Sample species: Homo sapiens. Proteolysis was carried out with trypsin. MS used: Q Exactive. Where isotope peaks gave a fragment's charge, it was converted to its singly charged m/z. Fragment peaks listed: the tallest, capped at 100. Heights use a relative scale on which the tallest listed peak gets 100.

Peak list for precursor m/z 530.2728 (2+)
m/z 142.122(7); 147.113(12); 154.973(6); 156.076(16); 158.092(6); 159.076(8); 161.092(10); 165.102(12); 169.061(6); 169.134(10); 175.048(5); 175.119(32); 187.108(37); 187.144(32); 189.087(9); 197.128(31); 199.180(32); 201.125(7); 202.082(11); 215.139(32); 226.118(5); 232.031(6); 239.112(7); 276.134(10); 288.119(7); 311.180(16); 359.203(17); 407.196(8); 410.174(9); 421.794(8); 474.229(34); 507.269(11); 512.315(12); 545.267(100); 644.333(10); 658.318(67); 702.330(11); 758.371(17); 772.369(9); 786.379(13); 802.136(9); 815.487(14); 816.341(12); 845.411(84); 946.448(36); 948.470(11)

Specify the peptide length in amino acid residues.
Peptide length = 10 residues.

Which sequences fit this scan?
LTSNVADSPR
ID confidence: almost certain

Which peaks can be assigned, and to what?
y1 175.119
y3 359.203
y4 474.229
y5 545.267
y6 644.333
y7 758.371
y8 845.411
y9 946.448
b2 215.139
y1-NH3 158.092
b2-H2O 197.128
a2 187.144
int TS-CO 161.092
int TS 189.087
int SN 202.082

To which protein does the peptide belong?
Translocating chain-associated membrane protein 1 (TRAM1, Q15629), residues 358 to 367.

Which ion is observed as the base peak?
The identity of the m/z 545.267 peak is y5: the last 5 residues (ADSPR), charge 1+.